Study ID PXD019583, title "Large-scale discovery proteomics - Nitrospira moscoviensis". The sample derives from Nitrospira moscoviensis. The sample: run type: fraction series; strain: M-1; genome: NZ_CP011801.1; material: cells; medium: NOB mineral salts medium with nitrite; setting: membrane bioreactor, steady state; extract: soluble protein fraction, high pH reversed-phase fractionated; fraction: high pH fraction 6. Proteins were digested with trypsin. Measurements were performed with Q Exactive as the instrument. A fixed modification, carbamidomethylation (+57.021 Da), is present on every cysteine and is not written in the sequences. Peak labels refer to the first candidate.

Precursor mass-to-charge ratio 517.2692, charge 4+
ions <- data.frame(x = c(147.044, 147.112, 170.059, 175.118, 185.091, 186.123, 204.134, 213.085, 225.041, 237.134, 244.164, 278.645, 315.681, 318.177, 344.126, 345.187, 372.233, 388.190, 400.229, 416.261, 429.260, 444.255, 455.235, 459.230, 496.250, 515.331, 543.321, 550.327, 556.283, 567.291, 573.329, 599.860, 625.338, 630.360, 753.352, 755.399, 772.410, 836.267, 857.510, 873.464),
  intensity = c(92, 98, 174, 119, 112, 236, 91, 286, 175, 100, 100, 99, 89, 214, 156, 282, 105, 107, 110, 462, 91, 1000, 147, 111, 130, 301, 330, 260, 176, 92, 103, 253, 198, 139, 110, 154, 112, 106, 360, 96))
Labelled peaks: y1 = 147.112; y2 = 204.134; y3 = 318.177; y4 = 455.235; y6 = 625.338; y7 = 772.410; y8 = 873.464; b3 = 345.187; b4 = 444.255; b5 = 543.321; b7 = 755.399; y2-H2O = 186.123; a4 = 416.261; a5 = 515.331; int(PDM) = 344.126
Match: RSTVVPDMIGHTFAVHNGK (0.99)
PTMs: none; Formula: C90H144N28O26S; Monoisotopic mass: 2065.0527 Da; Backbone bonds with an ion: 11 of 18; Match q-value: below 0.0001; Protein match: Small ribosomal subunit protein uS19 (rpsS, A0A0K2G9L0); Location: 37-55; Residues the ladder does not order: R1-T3, P6-D7, M8-H11, A14-V15